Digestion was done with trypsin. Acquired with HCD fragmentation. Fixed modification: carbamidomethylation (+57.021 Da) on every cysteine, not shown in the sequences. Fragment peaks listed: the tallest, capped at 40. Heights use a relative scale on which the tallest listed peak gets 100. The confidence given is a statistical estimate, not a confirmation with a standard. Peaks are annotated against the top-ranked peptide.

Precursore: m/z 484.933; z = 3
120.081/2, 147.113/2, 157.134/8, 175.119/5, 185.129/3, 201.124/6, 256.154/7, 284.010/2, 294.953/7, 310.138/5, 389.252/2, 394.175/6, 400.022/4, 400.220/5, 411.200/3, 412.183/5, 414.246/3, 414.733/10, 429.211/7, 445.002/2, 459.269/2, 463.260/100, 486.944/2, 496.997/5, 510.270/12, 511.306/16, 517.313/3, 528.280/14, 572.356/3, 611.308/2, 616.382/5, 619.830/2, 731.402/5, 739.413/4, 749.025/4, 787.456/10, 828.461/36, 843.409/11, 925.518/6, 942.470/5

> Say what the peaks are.
175.119 (y1), 389.252 (y3), 517.313 (y4), 616.382 (y5), 731.402 (y6), 828.461 (y7), 414.733 (y7++), 925.518 (y8), 463.260 (y8++), 429.211 (b5), 528.280 (b6), 411.200 (b5-H2O), 412.183 (b5-NH3), 510.270 (b6-H2O), 310.138 (internal-PPD)

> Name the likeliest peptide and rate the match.
QAGTAVPPDVQTLR
Match confidence: 99%